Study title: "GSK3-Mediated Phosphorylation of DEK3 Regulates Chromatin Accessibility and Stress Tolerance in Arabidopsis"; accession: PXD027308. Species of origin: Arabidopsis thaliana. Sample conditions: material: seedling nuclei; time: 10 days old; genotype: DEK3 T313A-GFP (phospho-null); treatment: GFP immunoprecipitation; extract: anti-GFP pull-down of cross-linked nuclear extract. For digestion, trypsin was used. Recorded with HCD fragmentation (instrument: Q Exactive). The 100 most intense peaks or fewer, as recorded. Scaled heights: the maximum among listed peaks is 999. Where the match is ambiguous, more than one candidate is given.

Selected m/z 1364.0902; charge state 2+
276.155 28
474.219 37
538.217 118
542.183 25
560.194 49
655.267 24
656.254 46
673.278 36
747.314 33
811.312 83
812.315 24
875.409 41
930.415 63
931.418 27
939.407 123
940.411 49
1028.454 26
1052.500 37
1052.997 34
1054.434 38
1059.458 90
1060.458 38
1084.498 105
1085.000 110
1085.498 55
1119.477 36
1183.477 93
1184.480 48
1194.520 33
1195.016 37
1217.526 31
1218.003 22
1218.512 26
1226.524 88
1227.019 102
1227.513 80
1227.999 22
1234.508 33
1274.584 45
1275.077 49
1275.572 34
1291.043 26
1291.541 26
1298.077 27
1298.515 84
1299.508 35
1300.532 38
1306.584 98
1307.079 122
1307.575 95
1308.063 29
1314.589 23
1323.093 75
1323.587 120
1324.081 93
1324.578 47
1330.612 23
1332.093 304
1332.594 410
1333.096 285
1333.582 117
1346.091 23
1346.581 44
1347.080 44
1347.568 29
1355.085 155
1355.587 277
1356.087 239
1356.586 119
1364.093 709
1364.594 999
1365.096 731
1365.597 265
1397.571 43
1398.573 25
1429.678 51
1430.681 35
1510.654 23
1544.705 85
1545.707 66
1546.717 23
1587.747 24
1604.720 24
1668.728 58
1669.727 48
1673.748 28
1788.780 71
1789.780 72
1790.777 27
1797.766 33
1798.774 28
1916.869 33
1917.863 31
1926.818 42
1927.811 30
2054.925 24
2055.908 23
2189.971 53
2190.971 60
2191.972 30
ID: DGNTGDIKEEGTLVDEDKGTDM(ox)DEK - 0.99
Elemental formula: C108H175N29O51S
Mass error: -2.0 ppm
Share of listed intensity explained: 91%
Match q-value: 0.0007
Measured neutral mass: 2726.166 Da
Fragment assignments: y2+ at 276.155, y4-CH4SO+ at 474.219, y4+ at 538.217, b6-H2O+ at 542.183, b6+ at 560.194, b7-H2O+ at 655.267, b7-NH3+ at 656.254, b7+ at 673.278, y13-NH3++ at 747.314, y7+ at 811.312, y7+ M+1 at 812.315, y8-CH4SO+ at 875.409, b9+ at 930.415, b9+ M+1 at 931.418, y8+ at 939.407, y8+ M+1 at 940.411, y19-CH4SO++ at 1052.500, y19-CH4SO++ M+1 at 1052.997, y9+ at 1054.434, b10+ at 1059.458, b10+ M+1 at 1060.458, y19++ at 1084.498, y19++ M+1 at 1085.000, y19++ M+2 at 1085.498, y10-CH4SO+ at 1119.477, y10+ at 1183.477, y10+ M+1 at 1184.480, b12+ at 1217.526, b23-NH3++ at 1218.003, b23-NH3++ M+1 at 1218.512, b23++ at 1226.524, b23++ M+1 at 1227.019, b23++ M+2 at 1227.513, y11-CH4SO+ at 1234.508, y24-CH4SO++ at 1274.584, y24-CH4SO++ M+1 at 1275.077, y24-CH4SO++ M+2 at 1275.572, b24++ at 1291.043, b24++ M+1 at 1291.541, y11+ at 1298.515, y11+ M+1 at 1299.508, y24++ at 1306.584, y24++ M+1 at 1307.079, y24++ M+2 at 1307.575, b13+ at 1330.612, precursor-CH4SO++ at 1332.093, precursor-CH4SO++ M+1 at 1332.594, precursor-CH4SO++ M+2 at 1333.096, y12-CH4SO+ at 1333.582, precursor-H2O++ at 1355.085, precursor-H2O++ M+1 at 1355.587, precursor-H2O++ M+2 at 1356.087, precursor-H2O++ M+3 at 1356.586, precursor++ at 1364.093, precursor++ M+1 at 1364.594, precursor++ M+2 at 1365.096, precursor++ M+3 at 1365.597, y12+ at 1397.571, y12+ M+1 at 1398.573, b14+ at 1429.678, b14+ M+1 at 1430.681, y13+ at 1510.654, b15+ at 1544.705, b15+ M+1 at 1545.707, b15+ M+2 at 1546.717, y15-CH4SO+ at 1604.720, y15+ at 1668.728, y15+ M+1 at 1669.727, b16+ at 1673.748, b17+ at 1788.780, b17+ M+1 at 1789.780, b17+ M+2 at 1790.777, y16+ at 1797.766, y16+ M+1 at 1798.774, b18+ at 1916.869, b18+ M+1 at 1917.863, y17+ at 1926.818, y17+ M+1 at 1927.811, b21+ at 2189.971, b21+ M+1 at 2190.971, b21+ M+2 at 2191.972